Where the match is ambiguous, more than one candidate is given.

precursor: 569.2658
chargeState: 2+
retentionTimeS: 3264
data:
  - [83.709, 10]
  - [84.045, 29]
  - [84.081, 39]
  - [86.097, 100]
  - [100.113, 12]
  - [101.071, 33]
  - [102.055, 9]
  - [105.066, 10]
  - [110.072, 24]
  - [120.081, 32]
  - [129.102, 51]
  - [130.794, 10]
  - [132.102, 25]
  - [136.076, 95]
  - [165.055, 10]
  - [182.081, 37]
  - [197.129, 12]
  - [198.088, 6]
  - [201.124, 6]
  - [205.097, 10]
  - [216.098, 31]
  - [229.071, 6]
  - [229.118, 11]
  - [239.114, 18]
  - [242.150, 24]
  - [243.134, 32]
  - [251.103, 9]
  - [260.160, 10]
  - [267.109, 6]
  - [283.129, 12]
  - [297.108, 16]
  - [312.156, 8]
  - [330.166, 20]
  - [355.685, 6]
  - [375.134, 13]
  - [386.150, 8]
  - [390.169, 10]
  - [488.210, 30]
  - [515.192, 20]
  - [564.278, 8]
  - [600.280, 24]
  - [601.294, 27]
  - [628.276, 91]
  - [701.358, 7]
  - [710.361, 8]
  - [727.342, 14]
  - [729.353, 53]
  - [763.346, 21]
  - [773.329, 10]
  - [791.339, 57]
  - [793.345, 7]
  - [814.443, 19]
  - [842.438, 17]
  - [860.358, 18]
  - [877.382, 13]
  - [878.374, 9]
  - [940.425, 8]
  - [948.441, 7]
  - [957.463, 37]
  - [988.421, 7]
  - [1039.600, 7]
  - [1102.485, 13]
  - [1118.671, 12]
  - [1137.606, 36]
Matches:
1) THM[+15.9949]ELYSQL, 99%
PTMs: oxidation on M3
Molecular formula: C49H76N12O17S
Mass error: -0.1 ppm
Bonds covered: 7 of 8
Organism: Homo sapiens
Order not shown by the fragments: T1-H2
Peak identities: imm. L/I = 86.097 | imm. Y = 136.076 | b5 = 628.276 | b6 = 791.339 | imm. Q = 101.071 | y2-NH3 = 243.134 | imm. E-H2O = 84.045 | y1 = 132.102 | y2-H2O = 242.150 | imm. H = 110.072 | a5 = 600.280 | a6 = 763.346 | b4 = 515.192 | y3-NH3 = 330.166 | b2 = 239.114 | b7-H2O = 860.358 | b6-CH4SO = 727.342 | b6-H2O = 773.329 | internal M[+15.9949]EL = 390.169 | y2 = 260.160 | b7 = 878.374 | imm. E = 102.055 | b3 = 386.150 | b5-CH4SO = 564.278 | b8-H2O = 988.421

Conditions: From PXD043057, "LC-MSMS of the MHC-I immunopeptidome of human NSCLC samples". The sample material stems from Homo sapiens. Protease treatment was omitted before the peptides were measured. The data come from orbitrap.